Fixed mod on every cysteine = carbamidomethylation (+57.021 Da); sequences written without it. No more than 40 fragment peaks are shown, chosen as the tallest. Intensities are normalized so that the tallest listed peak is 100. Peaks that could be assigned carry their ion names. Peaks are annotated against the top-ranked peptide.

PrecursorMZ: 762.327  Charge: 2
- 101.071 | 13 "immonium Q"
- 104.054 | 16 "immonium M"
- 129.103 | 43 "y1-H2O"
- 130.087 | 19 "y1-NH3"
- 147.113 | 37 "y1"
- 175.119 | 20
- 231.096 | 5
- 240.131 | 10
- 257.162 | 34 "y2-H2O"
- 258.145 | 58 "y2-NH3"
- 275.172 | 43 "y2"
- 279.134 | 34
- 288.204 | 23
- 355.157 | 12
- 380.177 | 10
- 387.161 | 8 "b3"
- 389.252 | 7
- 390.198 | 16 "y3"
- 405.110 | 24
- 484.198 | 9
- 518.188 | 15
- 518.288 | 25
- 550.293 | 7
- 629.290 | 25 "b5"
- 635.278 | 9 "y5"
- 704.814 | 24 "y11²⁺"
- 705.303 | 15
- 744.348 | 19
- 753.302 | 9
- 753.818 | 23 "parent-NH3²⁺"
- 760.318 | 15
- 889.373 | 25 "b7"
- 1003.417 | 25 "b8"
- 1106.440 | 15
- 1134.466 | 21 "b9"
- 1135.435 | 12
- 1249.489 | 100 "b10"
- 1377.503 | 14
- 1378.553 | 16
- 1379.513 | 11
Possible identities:
- DRDLEMENMDQK	0.99
Elemental formula: C59H98N18O25S2
Monoisotopic mass: 1522.6392 Da
Matched intensity: 62%
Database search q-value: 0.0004
Source protein: alpha-1,2-Mannosidase (EDEM3, A0A1D5PEI6)
Protein positions: 797-808
Taxon: Gallus gallus

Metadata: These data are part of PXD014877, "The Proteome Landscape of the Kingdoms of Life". The sample: organism: Gallus gallus; fraction: high-pH fraction 7. Digest: trypsin. For these measurements the instrument was Q Exactive and fragmentation was done by HCD.